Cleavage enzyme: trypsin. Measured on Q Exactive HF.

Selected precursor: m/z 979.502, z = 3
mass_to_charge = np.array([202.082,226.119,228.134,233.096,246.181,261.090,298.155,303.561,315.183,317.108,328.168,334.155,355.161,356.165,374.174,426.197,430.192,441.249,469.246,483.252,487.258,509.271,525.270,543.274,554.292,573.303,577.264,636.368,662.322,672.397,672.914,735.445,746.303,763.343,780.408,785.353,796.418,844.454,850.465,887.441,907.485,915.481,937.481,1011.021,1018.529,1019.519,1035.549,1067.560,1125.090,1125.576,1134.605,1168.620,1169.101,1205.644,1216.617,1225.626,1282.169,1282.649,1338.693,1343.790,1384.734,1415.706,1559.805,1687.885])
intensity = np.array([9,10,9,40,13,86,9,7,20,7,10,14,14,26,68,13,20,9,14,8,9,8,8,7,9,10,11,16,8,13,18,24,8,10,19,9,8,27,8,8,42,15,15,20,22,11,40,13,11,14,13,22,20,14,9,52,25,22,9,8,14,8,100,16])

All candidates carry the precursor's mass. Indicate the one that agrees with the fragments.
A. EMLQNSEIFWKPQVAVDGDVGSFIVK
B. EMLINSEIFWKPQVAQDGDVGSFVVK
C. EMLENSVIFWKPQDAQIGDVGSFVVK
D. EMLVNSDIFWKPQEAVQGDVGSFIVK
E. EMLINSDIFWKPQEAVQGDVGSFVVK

E, that is, EMLINSDIFWKPQEAVQGDVGSFVVK.

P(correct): 99%
Ions assigned: 202.08 -> NS internal | 226.12 -> PQ internal | 228.13 -> IN internal | 233.10 -> a2 | 246.18 -> y2 | 261.09 -> b2 | 315.18 -> WK internal | 317.11 -> NSD internal | 334.16 -> FW internal | 355.16 -> PQE internal | 356.17 -> b3-H2O | 374.17 -> b3 | 426.20 -> PQEA internal | 430.19 -> INSD internal | 469.25 -> b4-H2O | 483.25 -> KPQE internal | 487.26 -> b4 | 509.27 -> y10-H2O++ | 636.37 -> y6 | 735.45 -> y7 | 780.41 -> y15++ | 785.35 -> b7-H2O | 844.45 -> y16++ | 850.47 -> y8 | 907.49 -> y9 | 937.48 -> y17++ | 1011.02 -> y18++ | 1018.53 -> y10-NH3 | 1035.55 -> y10 | 1067.56 -> y19++ | 1125.09 -> y20++ | 1134.61 -> y11 | 1168.62 -> y21++ | 1205.64 -> y12 | 1216.62 -> y22-H2O++ | 1225.63 -> y22++ | 1282.17 -> y23++ | 1338.69 -> y24++ | 1559.81 -> y15 | 1687.89 -> y16